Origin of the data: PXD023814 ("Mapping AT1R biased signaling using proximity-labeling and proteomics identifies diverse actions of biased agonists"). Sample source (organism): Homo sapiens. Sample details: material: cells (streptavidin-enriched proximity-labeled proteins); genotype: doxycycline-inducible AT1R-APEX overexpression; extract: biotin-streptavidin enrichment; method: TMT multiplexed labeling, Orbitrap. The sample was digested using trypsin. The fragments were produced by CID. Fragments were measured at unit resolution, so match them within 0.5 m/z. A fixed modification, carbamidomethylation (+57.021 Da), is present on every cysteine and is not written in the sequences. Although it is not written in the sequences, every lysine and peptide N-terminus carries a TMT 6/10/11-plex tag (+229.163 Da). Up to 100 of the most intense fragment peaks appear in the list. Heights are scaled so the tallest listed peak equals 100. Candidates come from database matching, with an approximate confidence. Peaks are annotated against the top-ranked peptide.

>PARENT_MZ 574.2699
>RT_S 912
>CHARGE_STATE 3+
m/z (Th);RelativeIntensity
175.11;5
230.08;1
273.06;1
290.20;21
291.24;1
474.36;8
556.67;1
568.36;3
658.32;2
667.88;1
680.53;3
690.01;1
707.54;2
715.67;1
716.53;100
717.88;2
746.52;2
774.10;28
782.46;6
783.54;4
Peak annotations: y1 175.11, y2 290.20, y9²⁺ 474.36, b12²⁺ 716.53, y13-H2O²⁺ 680.53, b5 or b13²⁺ 774.10, parent-H2O³⁺ 568.36
What it could be:
  LSSQEAASSFGDDR + a sodium ion in place of a proton (+21.982 Da) (site open) [40%]
  another sequence or form [60%]